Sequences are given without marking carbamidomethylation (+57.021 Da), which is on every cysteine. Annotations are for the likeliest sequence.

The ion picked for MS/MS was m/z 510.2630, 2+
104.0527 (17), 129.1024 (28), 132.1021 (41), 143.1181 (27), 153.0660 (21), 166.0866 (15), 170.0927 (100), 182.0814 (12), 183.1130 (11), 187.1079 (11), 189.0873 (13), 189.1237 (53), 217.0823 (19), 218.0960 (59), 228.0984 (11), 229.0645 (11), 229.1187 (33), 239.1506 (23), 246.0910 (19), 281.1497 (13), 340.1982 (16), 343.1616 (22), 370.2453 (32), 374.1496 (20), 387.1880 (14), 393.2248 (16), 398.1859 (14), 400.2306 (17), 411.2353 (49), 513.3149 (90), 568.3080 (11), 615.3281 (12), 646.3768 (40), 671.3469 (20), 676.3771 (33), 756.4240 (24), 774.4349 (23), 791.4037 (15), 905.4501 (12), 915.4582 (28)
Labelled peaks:
132.1021,y1 +L
189.1237,y2 +G
646.3768,y6
774.4349,y7 +Q
246.0910,b2 +NM
374.1496,b3 +Q
615.3281,b5 +KI
387.1880,y4-H2O
756.4240,y7-H2O
229.0645,b2-NH3
218.0960,a2
370.2453,internal QKI
104.0527,immonium M
First choice: NMQKISEGL
Confidence: 99%
Mods: none
Cleavages seen: 5 of 8
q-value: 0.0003
Neutral mass: 1018.511 Da

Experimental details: The sample originates from Caenorhabditis elegans. Sample conditions: strain: syp-4::ha(ie29); gfp::cosa-1(meIs8); genotype: HA-tagged SYP-4, GFP-tagged COSA-1; material: meiotic nuclei from germline; time: young adult (48 hours after L1); medium: peptone-enriched nematode growth medium with E. coli OP50; treatment: bait: anti-HA antibody (SYP-4::HA); extract: anti-HA immunoprecipitation, in-gel digestion. Proteins were proteolysed with chymotrypsin.